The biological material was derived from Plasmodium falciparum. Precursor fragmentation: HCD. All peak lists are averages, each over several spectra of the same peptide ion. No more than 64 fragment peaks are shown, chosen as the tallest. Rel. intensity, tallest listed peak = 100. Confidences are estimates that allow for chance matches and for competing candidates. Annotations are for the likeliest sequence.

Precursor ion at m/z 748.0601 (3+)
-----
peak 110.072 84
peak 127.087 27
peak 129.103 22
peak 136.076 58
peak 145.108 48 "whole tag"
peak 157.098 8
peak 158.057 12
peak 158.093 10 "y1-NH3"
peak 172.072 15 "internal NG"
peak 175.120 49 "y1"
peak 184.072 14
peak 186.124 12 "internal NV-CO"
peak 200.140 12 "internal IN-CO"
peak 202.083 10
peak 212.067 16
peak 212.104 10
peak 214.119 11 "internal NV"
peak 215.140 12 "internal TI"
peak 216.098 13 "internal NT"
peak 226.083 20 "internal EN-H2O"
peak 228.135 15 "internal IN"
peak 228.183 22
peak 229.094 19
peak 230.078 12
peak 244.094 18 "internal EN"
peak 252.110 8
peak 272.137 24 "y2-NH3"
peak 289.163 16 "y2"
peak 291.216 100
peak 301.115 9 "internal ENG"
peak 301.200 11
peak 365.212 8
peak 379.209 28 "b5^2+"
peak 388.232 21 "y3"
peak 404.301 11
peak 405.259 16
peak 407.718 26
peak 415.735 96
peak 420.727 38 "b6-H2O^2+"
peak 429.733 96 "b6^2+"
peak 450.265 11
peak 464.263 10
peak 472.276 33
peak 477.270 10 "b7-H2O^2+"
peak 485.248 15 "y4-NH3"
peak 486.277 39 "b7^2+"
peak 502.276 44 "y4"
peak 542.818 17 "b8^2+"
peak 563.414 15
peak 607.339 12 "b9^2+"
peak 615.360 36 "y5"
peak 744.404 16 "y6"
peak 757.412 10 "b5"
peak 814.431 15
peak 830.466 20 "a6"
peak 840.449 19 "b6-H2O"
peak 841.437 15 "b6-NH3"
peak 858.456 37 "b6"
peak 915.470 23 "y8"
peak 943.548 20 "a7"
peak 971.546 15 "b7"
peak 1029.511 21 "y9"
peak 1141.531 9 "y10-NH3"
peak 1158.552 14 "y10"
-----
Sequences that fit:
* [iTRAQ4plex]-VNRENTILENGNEINVNR | 0.65
* [iTRAQ4plex]-VNRENTILENNGEINVNR | 0.35